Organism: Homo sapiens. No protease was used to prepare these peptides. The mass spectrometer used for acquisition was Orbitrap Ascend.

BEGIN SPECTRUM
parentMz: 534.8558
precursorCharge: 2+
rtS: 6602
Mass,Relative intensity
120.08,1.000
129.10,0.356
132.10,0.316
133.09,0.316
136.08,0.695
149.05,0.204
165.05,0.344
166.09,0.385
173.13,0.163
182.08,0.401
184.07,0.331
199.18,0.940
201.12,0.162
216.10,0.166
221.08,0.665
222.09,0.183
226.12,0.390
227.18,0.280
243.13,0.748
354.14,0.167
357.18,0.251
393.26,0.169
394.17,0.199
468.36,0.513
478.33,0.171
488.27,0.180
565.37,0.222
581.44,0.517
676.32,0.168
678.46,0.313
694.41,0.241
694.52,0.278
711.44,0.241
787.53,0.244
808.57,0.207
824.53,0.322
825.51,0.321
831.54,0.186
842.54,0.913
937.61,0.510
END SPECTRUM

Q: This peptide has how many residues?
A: It contains 9 residues.

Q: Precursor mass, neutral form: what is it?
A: 1067.697 Da, calculated as (m/z − 1.00728) × 2.

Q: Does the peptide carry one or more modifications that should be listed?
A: No, none.

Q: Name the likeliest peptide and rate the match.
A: ILKLIINEL (99%)

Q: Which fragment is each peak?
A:
y1	132.10
a2	199.18
b2	227.18
y2-H2O	243.13
y3-H2O	357.18
b4	468.36
y4	488.27
b5	581.44
b6	694.52
b7	808.57
y7-H2O	824.53
y7-NH3	825.51
y7	842.54
b8	937.61

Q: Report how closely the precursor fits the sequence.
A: Using the theoretical m/z of 534.8550, one obtains an error of +1.5 ppm.